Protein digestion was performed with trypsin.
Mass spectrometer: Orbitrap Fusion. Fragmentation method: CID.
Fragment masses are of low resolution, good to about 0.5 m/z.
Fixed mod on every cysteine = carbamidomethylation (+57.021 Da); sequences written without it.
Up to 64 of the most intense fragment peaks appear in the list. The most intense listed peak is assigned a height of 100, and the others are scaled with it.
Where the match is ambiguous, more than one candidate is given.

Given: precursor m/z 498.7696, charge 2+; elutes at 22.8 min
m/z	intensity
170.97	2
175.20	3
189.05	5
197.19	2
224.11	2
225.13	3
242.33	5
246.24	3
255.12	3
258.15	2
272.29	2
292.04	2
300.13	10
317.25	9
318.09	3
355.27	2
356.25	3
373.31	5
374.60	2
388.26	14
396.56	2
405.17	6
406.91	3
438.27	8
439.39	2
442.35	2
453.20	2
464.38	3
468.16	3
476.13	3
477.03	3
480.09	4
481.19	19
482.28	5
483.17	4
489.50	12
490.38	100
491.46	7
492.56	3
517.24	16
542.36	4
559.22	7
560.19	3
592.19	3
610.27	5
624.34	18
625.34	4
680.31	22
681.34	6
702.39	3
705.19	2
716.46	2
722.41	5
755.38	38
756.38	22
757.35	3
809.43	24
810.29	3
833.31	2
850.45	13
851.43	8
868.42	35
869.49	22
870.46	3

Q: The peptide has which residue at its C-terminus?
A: Lysine (K).

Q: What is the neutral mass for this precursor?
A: By the relation M = (m/z − 1.00728) × 2, M is 995.525 Da.

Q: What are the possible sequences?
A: KLMGEYQK
P(correct): 99%

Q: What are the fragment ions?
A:
* 224.11 = b2-H2O
* 225.13 = b2-NH3
* 242.33 = b2
* 258.15 = y2-NH3
* 355.27 = b3-H2O
* 356.25 = b3-NH3
* 373.31 = b3
* 438.27 = y3
* 439.39 = y3 iso1
* 542.36 = b5-NH3
* 559.22 = b5
* 560.19 = b5 iso1
* 624.34 = y5
* 625.34 = y5 iso1
* 722.41 = b6
* 755.38 = y6
* 756.38 = y6 iso1
* 850.45 = b7
* 868.42 = y7
* 869.49 = y7 iso1

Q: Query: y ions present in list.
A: y3, y5, y6 and y7.